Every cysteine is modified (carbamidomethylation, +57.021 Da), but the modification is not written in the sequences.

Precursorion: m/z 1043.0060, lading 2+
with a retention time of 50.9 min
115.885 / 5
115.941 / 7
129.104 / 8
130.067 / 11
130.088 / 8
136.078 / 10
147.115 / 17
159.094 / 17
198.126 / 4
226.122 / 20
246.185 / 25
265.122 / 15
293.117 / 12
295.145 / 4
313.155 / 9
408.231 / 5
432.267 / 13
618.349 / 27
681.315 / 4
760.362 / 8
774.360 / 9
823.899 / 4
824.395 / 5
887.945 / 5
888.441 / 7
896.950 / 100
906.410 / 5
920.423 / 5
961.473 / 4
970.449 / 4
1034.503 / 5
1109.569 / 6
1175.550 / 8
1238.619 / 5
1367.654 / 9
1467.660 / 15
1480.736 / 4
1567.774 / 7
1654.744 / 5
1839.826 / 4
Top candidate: YEPQSIEEGRYDWWVK (99%)
Modified residues: none
Monoisotopic mass: 2083.9640 Da
Explained intensity: 81%
Cleavages seen: 11 of 15
From protein: Valine--tRNA ligase (valS, A0A291C1F8)
Position in protein: 12-27
Taxon: Brochothrix thermosphacta
Observed mass: 2083.997 Da
Identified fragments: 129.104: y1-H2O; 130.088: y1-NH3; 136.078: imm. Y; 147.115: y1; 159.094: imm. W; 198.126: int PQ-CO; 226.122: int PQ; 246.185: y2; 265.122: a2; 293.117: b2; 295.145: int PQS-H2O; 313.155: int PQS; 432.267: y3; 618.349: y4; 887.945: y14-H2O^2+; 888.441: y14-NH3^2+; 896.950: y14^2+; 920.423: b14^2+; 961.473: y15^2+; 1109.569: y8; 1238.619: y9; 1367.654: y10; 1467.660: b12; 1480.736: y11; 1567.774: y12; 1839.826: b14

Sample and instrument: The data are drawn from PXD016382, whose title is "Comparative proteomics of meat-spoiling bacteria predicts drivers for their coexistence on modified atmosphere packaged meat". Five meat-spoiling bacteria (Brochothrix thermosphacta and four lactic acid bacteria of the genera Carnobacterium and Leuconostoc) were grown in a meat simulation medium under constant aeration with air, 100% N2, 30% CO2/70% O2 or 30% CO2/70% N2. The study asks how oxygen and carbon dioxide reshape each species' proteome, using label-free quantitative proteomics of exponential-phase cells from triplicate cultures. Sample conditions: material: bacterial cells; medium: meat simulation medium; time: exponential growth phase. The digest was prepared with trypsin. Instrument used: Q Exactive HF-X. Fragmentation used: HCD.